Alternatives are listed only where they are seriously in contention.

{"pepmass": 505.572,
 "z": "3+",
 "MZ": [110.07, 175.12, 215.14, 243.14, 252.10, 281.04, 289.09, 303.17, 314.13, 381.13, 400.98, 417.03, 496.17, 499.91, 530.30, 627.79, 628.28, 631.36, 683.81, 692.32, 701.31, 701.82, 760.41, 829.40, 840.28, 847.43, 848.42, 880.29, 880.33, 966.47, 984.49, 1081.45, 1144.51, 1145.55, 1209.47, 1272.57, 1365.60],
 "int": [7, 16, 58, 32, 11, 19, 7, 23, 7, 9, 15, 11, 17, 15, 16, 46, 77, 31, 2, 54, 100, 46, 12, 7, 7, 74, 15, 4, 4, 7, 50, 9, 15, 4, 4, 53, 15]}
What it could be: {"LEQC(cam)HSETNLQR": "very high"}
Calculated monoisotopic mass: 1513.6943 Da
Intensity explained: 77%
Neutral mass: 1513.694 Da
Order not fixed by the main ion series: S6-E7, N9-L10
Labelled peaks: y(11)^2 = 701.31, y(10)-NH3^2 = 628.28, y(7) = 847.43, a(2) = 215.14, y(11)-H2O^2 = 692.32, y(10) = 1272.57, y(8) = 984.49, y(10)-H2O^2 = 627.79, b(2) = 243.14, y(5) = 631.36, y(2) = 303.17, y(1) = 175.12, y(4) = 530.30, precursor-NH3^3 = 499.91, y(9) = 1144.51, b(9)-H2O = 1081.45, imm(H) = 110.07, y(7)-H2O = 829.40, y(8)-H2O = 966.47

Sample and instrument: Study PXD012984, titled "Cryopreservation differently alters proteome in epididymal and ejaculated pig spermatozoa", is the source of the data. Species: Sus scrofa domesticus. Sperm pellets extracted in urea/thiourea/CHAPS buffer, cleaned by 1D SDS-PAGE, in-gel trypsin digestion; nanoLC C18 180 min gradient on TripleTOF 5600, data-dependent acquisition for the spectral library and SWATH for quantification. Conditions of this sample: material: spermatozoa. The proteins had been digested by trypsin. The experiment used TripleTOF 5600 as its mass spectrometer.